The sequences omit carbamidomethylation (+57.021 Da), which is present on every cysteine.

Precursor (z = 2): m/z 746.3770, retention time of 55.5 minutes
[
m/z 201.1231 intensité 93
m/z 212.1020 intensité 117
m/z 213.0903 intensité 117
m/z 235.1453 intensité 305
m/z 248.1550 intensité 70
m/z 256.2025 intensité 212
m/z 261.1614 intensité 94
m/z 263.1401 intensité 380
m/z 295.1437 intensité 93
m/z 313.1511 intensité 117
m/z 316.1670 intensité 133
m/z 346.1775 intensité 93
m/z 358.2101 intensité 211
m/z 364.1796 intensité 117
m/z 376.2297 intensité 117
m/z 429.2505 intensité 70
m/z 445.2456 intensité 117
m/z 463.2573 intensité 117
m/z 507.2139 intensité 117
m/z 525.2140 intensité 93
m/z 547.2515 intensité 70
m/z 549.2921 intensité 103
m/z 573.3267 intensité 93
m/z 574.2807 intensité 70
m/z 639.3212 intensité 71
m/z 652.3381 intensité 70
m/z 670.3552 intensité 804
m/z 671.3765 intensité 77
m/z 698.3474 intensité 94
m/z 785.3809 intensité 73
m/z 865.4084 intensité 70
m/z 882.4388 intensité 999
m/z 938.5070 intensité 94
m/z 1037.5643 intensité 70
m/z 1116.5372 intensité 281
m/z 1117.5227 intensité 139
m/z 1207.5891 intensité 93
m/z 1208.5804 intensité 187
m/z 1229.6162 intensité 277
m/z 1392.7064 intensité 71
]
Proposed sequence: VYLSFPDPNTPNK
ID confidence: 99%
Other contenders: -
Theoretical neutral mass: 1490.7405 Da | Error: -0.7 ppm | Share of listed intensity explained: 65% | Backbone bonds with an ion: 7 of 12 | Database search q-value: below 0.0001 | Precursor neutral mass: 1490.739 Da
Peaks accounted for: {"int. LS": 201.1231, "int. PN": 212.1020, "a2": 235.1453, "b2": 263.1401, "int. PNT-H2O": 295.1437, "int. PNT": 313.1511, "y3": 358.2101, "b4-H2O": 445.2456, "b4": 463.2573, "y6-H2O": 652.3381, "y6": 670.3552, "y7": 785.3809, "y8-NH3": 865.4084, "y8": 882.4388, "y10": 1116.5372, "b10-NH3": 1117.5227, "y11": 1229.6162}

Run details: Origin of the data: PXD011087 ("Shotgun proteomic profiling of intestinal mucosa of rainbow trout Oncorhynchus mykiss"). Origin (species): Oncorhynchus mykiss. The sample: material: posterior intestinal mucosa; treatment: Yersinia ruckeri biotype 2 (A7959-11) bath exposure; time: 3 days post exposure; extract: FASP tryptic digest. Proteins were subjected to digestion with trypsin. Instrument | TripleTOF 5600.